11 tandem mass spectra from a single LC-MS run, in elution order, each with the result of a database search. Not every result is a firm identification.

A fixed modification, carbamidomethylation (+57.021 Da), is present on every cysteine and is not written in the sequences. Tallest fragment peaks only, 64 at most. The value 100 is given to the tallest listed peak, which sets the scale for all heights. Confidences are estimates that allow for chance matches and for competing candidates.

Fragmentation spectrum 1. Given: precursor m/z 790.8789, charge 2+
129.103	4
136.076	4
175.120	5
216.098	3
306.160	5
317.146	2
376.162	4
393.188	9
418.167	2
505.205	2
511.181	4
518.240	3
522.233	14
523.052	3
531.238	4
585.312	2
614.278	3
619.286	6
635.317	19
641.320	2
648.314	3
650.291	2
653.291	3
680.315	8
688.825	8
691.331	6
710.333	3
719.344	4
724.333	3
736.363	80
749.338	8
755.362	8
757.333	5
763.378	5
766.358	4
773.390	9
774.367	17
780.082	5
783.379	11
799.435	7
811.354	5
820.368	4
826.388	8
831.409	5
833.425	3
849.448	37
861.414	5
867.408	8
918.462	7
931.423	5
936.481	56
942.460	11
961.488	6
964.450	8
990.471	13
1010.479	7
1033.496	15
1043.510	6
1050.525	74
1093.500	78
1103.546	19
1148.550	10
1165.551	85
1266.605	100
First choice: VSQTDNSITLEW(diox)R
Match probability: 90%
Bonds covered: 10 of 12; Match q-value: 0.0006
Annotation:
y(1) 175.120
int(SQ) 216.098
int(SQT) 317.146
y(2)-NH3 376.162
y(2) 393.188
y(3)-NH3 505.205
y(3) 522.233
b(5) 531.238
y(4) 635.317
y(11)-H2O^2 688.825
y(5)-NH3 719.344
y(5) 736.363
y(6) 849.448
y(7) 936.481
y(8)-NH3 1033.496
y(8) 1050.525
y(9) 1165.551
y(10) 1266.605

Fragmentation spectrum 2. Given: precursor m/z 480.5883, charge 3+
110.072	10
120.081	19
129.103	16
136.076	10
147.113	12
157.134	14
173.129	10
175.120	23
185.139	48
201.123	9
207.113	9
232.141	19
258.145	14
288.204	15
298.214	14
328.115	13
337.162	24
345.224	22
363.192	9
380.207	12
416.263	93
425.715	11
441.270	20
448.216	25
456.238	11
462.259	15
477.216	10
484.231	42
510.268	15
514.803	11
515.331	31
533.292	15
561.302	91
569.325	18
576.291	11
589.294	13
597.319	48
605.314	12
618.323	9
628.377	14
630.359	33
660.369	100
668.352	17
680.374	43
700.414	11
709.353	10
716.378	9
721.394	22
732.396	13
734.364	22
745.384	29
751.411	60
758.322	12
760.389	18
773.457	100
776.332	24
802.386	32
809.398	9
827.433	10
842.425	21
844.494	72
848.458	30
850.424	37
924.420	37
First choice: AQHFLPDDVAAVR isolated at M+1
Match probability: 99%
Bonds covered: 9 of 12; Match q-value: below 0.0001
Annotation:
imm. H 110.072
imm. F 120.081
y(1) 175.120
int(PDD) 328.115
b(3) 337.162
y(3) 345.224
y(4) 416.263
a(4) 456.238
b(4) 484.231
y(5) 515.331
b(5) 597.319
y(6) 630.359
y(7) 745.384
b(7) 809.398
b(8) 924.420

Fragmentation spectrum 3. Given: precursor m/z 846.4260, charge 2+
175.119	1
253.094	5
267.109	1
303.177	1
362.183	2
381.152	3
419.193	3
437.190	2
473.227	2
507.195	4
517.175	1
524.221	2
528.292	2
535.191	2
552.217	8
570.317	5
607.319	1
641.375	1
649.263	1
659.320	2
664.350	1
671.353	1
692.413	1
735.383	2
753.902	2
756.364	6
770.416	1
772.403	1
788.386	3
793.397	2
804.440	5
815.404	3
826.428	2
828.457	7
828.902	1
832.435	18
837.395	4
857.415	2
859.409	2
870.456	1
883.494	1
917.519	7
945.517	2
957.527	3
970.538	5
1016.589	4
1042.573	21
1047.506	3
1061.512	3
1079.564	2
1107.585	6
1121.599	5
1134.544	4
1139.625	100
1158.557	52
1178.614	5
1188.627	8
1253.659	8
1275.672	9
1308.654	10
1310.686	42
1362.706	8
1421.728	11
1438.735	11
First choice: DHQGNPPLPAGLTMSR isolated at M+1
Match probability: 99%
Bonds covered: 11 of 15; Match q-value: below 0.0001
Annotation:
y(1) 175.119
b(2) 253.094
b(3) 381.152
int(HQGN) 437.190
a(5) 524.221
b(5)-NH3 535.191
b(5) 552.217
y(11)^2 570.317
y(5) 607.319
b(6) 649.263
y(6) 664.350
y(7) 735.383
y(8)-NH3 815.404
y(8) 832.435
b(8) 859.409
y(9) 945.517
y(10) 1042.573
y(11) 1139.625
y(12) 1253.659
y(13) 1310.686
y(14)-NH3 1421.728
y(14) 1438.735

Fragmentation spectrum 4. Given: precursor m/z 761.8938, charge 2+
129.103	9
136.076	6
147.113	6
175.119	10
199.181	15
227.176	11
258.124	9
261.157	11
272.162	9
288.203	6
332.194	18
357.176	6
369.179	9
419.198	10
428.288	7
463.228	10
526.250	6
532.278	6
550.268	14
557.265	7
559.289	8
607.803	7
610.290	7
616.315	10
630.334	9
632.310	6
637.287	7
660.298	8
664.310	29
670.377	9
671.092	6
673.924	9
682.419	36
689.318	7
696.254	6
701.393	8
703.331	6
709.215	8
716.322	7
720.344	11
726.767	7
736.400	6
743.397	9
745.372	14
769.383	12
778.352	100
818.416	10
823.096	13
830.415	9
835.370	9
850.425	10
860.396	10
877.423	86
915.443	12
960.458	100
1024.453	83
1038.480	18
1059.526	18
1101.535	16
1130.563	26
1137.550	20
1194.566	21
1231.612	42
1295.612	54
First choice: LLTGLM(ox)VNNSMAGGK isolated at M+1
Match probability: 99%
Bonds covered: 11 of 14; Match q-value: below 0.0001
Annotation:
y(1)-H2O 129.103
y(1) 147.113
a(2) 199.181
b(2) 227.176
y(3) 261.157
int(LTG) 272.162
y(4) 332.194
int(TGLM(ox)) 419.198
y(6) 550.268
y(7) 664.310
y(8) 778.352
y(9)-NH3 860.396
y(9) 877.423
y(10)-CH4SO 960.458
y(10) 1024.453
y(12)-CH4SO 1130.563
y(11) 1137.550
y(12) 1194.566
y(13)-CH4SO 1231.612
y(13) 1295.612

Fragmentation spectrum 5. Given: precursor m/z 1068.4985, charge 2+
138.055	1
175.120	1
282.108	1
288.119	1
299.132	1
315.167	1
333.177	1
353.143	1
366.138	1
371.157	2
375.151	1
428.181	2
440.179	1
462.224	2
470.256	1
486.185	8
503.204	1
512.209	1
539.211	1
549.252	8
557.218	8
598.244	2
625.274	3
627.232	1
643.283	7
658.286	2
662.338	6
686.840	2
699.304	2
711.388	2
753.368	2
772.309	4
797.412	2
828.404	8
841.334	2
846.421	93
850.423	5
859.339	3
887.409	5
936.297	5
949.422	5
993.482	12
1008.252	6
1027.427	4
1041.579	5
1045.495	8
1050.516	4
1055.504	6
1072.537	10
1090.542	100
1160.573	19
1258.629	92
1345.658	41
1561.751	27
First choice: QSTADASESPAPFPSLSEEGK isolated at M+1
Match probability: 99%
Bonds covered: 11 of 20; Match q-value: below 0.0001
Annotation:
int(TAD) 288.119
b(3)-H2O 299.132
y(3)-H2O 315.167
y(3) 333.177
b(4)-NH3 371.157
int(STAD) 375.151
y(4) 462.224
b(5)-NH3 486.185
b(5) 503.204
y(5) 549.252
b(6)-NH3 557.218
y(6) 662.338
b(8)-H2O 772.309
y(8)-H2O 828.404
y(8) 846.421
b(9)-H2O 859.339
y(9) 993.482
b(11)-H2O 1027.427
y(10)-H2O 1072.537
y(10) 1090.542
y(12) 1258.629
y(13) 1345.658
y(15) 1561.751

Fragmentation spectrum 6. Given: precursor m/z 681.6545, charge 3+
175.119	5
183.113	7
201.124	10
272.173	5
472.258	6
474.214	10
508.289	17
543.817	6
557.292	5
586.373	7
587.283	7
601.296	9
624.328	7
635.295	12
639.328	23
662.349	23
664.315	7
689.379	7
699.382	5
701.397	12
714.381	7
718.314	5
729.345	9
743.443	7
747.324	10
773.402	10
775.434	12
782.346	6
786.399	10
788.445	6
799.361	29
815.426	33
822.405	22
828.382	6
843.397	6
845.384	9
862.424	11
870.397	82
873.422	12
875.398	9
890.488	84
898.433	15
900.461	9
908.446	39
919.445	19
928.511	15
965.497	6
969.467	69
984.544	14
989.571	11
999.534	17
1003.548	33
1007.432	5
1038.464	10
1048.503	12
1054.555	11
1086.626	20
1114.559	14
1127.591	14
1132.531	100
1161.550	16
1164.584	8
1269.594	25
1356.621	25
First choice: EVEN(deam)LTSHYVACMGLYR
Match probability: 65%
Also possible: EVENLTSHYVACMGLYR isolated at M+1 - 25%
Annotation for the first candidate:
y(1) 175.119
a(2) 201.124
y(4) 508.289
y(10)^2 635.295
y(5) 639.328
y(12)^2 729.345
y(6) 799.361
y(14)^2 843.397
y(7) 870.397
y(8) 969.467
y(9) 1132.531
y(10) 1269.594
y(11) 1356.621

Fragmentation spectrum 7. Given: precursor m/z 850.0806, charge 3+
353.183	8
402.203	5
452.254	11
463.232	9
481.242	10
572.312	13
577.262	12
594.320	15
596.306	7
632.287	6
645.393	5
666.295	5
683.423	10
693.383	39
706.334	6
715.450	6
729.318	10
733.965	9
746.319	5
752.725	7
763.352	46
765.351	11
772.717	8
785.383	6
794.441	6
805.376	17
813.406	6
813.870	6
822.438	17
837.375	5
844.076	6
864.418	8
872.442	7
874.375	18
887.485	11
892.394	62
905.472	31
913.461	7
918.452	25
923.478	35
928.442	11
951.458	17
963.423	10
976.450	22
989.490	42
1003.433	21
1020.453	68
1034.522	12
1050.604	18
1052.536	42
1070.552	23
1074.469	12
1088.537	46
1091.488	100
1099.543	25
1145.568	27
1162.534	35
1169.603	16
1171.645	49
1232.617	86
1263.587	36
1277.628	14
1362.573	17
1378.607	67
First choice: ETLHLVETFVDTAAQEGENCRK isolated at M+1
Match probability: 99%
Bonds covered: 14 of 21; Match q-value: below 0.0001
Annotation:
b(4)-H2O 463.232
b(4) 481.242
b(5) 594.320
y(11)^2 632.287
b(6) 693.383
y(5) 706.334
y(6)-NH3 746.319
y(6) 763.352
a(7) 794.441
b(7) 822.438
precursor-NH3^3 844.076
y(7)-H2O 874.375
y(7) 892.394
b(8)-H2O 905.472
b(8) 923.478
y(8)-NH3 1003.433
y(8) 1020.453
b(9)-H2O 1052.536
b(9) 1070.552
y(9)-NH3 1074.469
y(9) 1091.488
y(10) 1162.534
b(10) 1169.603
y(11) 1263.587
y(12) 1378.607

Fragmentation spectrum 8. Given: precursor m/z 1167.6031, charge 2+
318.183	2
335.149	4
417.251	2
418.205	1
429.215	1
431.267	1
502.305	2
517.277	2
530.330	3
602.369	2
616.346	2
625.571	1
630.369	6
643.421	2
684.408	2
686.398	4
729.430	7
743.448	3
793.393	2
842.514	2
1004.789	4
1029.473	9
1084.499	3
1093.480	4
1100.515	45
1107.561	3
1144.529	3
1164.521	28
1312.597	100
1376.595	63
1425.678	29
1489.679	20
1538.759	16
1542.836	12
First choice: IAQAFVVLLPDAPSVGVM(ox)GDCR isolated at M+3
Match probability: 90%
Bonds covered: 7 of 21; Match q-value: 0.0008
Annotation:
int(AFV) 318.183
y(2) 335.149
int(AFVV) 417.251
a(6) 602.369
b(6) 630.369
b(7) 729.430
b(8) 842.514
y(10)-CH4SO 1029.473
y(10) 1093.480
y(11)-CH4SO 1100.515
y(11) 1164.521
y(13)-CH4SO 1312.597
y(13) 1376.595
y(14)-CH4SO 1425.678
y(14) 1489.679
y(15)-CH4SO 1538.759

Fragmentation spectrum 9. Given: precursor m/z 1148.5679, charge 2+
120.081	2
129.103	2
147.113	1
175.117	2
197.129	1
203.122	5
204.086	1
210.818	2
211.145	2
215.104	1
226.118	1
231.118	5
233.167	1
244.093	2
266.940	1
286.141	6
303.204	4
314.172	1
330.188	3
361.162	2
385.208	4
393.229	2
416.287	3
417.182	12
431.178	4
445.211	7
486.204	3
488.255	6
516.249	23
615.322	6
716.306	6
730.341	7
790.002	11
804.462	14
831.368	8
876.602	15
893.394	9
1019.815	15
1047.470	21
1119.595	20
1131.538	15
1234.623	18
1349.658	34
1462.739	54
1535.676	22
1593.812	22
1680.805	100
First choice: MVVDAVSMLDDSLDKEMIGVK isolated at M+1
Match probability: 99%
Bonds covered: 14 of 20; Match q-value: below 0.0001
Annotation:
y(1)-H2O 129.103
y(1) 147.113
a(2) 203.122
int(VD) 215.104
b(2) 231.118
int(VDA) 286.141
y(3) 303.204
int(VVD) 314.172
b(3) 330.188
int(VVDA) 385.208
y(4) 416.287
int(LDDS) 431.178
b(4) 445.211
a(5) 488.255
b(5) 516.249
b(6) 615.322
y(7) 804.462
y(10) 1119.595
y(11) 1234.623
y(12) 1349.658
y(13) 1462.739
y(14) 1593.812
y(15) 1680.805

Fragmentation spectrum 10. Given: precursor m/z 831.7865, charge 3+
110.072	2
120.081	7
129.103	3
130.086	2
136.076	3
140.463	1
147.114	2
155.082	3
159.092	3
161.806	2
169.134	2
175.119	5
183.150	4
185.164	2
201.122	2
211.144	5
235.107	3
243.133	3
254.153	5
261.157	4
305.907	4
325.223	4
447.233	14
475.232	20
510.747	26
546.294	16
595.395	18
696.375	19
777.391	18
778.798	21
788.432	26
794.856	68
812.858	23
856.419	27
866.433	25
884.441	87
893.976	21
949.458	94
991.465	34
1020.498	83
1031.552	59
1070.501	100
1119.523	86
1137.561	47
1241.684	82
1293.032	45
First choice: ELHMVNAATAVLPLGSVLEVWGGK isolated at M+2
Match probability: 90%
Bonds covered: 10 of 23; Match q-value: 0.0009
Annotation:
imm. H 110.072
y(1)-H2O 129.103
y(1)-NH3 130.086
y(1) 147.114
imm. W 159.092
int(LP-CO) 183.150
int(LP) 211.144
b(2) 243.133
y(3) 261.157
y(4) 447.233
b(9)-H2O^2 475.232
b(10)-H2O^2 510.747
y(5) 546.294
y(7) 788.432
b(8) 866.433
b(9)-H2O 949.458
b(10)-H2O 1020.498
y(10) 1031.552
b(11) 1137.561
y(12) 1241.684

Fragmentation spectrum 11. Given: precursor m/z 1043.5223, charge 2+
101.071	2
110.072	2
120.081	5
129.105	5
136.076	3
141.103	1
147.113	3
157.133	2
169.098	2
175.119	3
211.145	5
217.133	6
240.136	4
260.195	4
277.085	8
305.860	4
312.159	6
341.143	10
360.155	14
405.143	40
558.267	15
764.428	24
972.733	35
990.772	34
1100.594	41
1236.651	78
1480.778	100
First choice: M(ox)EQLSPFPFDLFIEDLK isolated at M+1
Match probability: 90%
Bonds covered: 6 of 16; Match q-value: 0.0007
Annotation:
imm. Q 101.071
imm. F 120.081
y(1) 147.113
y(2) 260.195
b(2) 277.085
b(3)-CH4SO 341.143
int(PFD) 360.155
b(3) 405.143
y(10) 1236.651
y(12) 1480.778

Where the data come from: Species in the dataset: Homo sapiens and Toxoplasma gondii RH. Infected human fibroblasts were lysed in cell lysis buffer. Proteins were stacked on a NuPAGE gel and digested in-gel with trypsin. NanoLC-MS/MS used a 200 cm µPAC column, a 360-min gradient and a Q Exactive HF. Conditions of this sample: strain: RH AP2XII-1 mAID / AP2XI-2 mAID; material: infected human foreskin fibroblast cells; genotype: AP2XII-1 and AP2XI-2 conditional double knockdown (auxin-inducible degron); treatment: indole-3-acetic acid (AP2 depletion); time: 48 h; medium: DMEM with 10% fetal bovine serum. For digestion, trypsin was used. Data were collected on Q Exactive HF.